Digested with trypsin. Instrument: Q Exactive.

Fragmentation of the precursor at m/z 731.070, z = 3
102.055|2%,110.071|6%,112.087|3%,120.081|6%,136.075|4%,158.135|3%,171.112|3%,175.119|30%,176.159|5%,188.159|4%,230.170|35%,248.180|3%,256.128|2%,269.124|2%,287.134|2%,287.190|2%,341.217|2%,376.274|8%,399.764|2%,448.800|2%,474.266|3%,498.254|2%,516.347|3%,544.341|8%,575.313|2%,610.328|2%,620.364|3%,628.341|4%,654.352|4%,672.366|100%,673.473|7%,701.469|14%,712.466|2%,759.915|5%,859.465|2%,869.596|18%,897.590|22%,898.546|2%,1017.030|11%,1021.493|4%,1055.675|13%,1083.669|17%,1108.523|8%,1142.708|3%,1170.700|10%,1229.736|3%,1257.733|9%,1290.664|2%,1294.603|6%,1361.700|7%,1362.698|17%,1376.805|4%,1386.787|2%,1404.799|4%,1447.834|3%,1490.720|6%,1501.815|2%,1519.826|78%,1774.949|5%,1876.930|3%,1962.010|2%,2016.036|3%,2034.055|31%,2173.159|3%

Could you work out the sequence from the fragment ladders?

The 3+ precursor ion, m/z 731.070, has neutral mass 2190.188 Da.

Beginning at water plus a proton (19.018), read the y ions from the C-terminus:
y1 175.119: +156.101 = R
y ion 474.266: +299.147 = a mass that would fit L/I + W
y ion 575.313: +101.047 = T
y ion 672.366: +97.053 = P
y ion 1021.493: +349.127 = a mass that would fit W + Y
y ion 1108.523: +87.030 = S
y ion 1294.603: +186.080 = W
y ion 1490.720: +196.117 = a mass that would fit P + V
MH+ - last y ion: 700.48 = a mass that would fit K(+229.16) + N, after taking off the terminal +229.16

With a proton (1.007) as the starting point, the b ladder from the N-terminus reads:
b1 287.190: +286.183 = G with the terminal +229.16
b3 701.469: +414.279 = a mass that would fit G + K(+229.16)
b5 897.590: +196.121 = a mass that would fit P + V
b6 1083.669: +186.079 = W
b7 1170.700: +87.031 = S
b8 1257.733: +87.033 = S
b9 1404.799: +147.066 = F
b10 1519.826: +115.027 = D
b ion 1774.949: +255.123 = an open gap
Taking water and the last b ion from MH+ leaves 398.24 = an open gap

Given the precursor mass, the b ion at 1774.949 and the y ion at 474.266 break bonds that are 57.01 apart: G
Given the precursor mass, the b ion at 1774.949 and the y ion at 175.119 break bonds that are 242.13 apart: a mass that would fit E + L/I

Sequence with mass gaps: [+229.1629]-G(414.279 Da)(196.121 Da)WSSFDPTG(242.13 Da)R.

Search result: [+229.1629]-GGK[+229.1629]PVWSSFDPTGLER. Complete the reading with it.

Gap 414.279 -> GK[+229.1629] (414.279)
Gap 196.121 -> PV (196.121)
Gap 242.13 -> LE (242.127)
Peptide mass: 2190.184 Da (calculated).

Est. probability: 99%
Fragment assignments:
mz,ion
102.055,Imm-E
112.087,Imm-R-NH3
120.081,Imm-F
171.112,int(GL)
175.119,y1
230.170,tag ion
256.128,int(PTG)
287.134,y2-NH3
287.190,b1
399.764,b4 2+
474.266,y4
498.254,int(PTGLE)
575.313,y5
620.364,b8-H2O 2+
654.352,y6-H2O
672.366,y6
673.473,a3
701.469,b3
859.465,b12 2+
869.596,a5
897.590,b5
1021.493,y9
1055.675,a6
1083.669,b6
1108.523,y10
1142.708,a7
1170.700,b7
1229.736,a8
1257.733,b8
1294.603,y11
1376.805,a9
1386.787,b9-H2O
1404.799,b9
1490.720,y13
1501.815,b10-H2O
1519.826,b10
1774.949,b13